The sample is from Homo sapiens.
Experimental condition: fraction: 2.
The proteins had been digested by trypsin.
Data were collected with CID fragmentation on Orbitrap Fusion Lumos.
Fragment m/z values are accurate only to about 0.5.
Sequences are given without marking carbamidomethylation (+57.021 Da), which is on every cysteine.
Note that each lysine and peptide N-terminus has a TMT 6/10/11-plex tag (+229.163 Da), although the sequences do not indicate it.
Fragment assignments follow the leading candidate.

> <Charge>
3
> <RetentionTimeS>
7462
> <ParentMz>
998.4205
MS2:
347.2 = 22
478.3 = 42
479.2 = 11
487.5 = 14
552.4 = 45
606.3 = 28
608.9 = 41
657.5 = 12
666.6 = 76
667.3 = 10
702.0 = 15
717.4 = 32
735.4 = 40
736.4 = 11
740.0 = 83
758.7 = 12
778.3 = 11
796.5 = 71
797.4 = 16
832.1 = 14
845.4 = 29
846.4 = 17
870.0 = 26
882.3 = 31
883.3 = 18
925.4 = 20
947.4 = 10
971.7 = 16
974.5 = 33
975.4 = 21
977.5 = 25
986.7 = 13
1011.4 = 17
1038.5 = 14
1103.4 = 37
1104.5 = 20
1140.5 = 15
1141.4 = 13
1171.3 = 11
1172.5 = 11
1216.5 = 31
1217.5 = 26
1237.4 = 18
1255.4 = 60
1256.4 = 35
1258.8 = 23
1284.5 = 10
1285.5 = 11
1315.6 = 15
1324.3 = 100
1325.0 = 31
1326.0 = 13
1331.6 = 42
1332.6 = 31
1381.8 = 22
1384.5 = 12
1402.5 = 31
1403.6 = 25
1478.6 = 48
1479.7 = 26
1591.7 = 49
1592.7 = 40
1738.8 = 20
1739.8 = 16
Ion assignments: 347.2 -> y3 +DGR; 478.3 -> y4 +M; 606.3 -> y5 +Q; 735.4 -> y6 +E; 882.3 -> y7 +M(+15.99); 1011.4 -> y8 +E; 1140.5 -> y9 +E; 1255.4 -> y10 +D; 1402.5 -> y11 +F; 702.0 -> y11(2+); 758.7 -> y12(2+) +L; 832.1 -> y13(2+) +F; 1325.0 -> y21(2+); 717.4 -> b4; 845.4 -> b5 +Q; 974.5 -> b6 +E; 1103.4 -> b7 +E; 552.4 -> b7(2+); 1216.5 -> b8 +L; 608.9 -> b8(2+); 1331.6 -> b9 +D; 1478.6 -> b10 +F; 740.0 -> b10(2+); 1591.7 -> b11 +L; 796.5 -> b11(2+); 1738.8 -> b12 +F; 870.0 -> b12(2+); 1258.8 -> b18(2+); 1324.3 -> b19(2+) +M; 1381.8 -> b20(2+) +D; 1237.4 -> y10-18; 1384.5 -> y11-18; 479.2 -> y4 13C; 736.4 -> y6 13C; 846.4 -> b5 13C; 883.3 -> y7 13C; 975.4 -> b6 13C; 1104.5 -> b7 13C; 1141.4 -> y9 13C; 1217.5 -> b8 13C; 1256.4 -> y10 13C; 1332.6 -> b9 13C; 1403.6 -> y11 13C; 1479.7 -> b10 13C; 1592.7 -> b11 13C; 1739.8 -> b12 13C
Leading candidate: DQDEQEELDFLFDEEM(+15.99)EQMDGR
Match confidence: 0.99
Not ruled out: none
Modified residues: oxidation on M16 | Monoisotopic mass: 2992.2429 Da | Intensity explained: 82% | Backbone bonds with an ion: 18 of 21 | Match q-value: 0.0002 | Protein: La-related protein 1 (LARP1, Q6PKG0) | Taxon: Homo sapiens | Observed mass: 2992.240 Da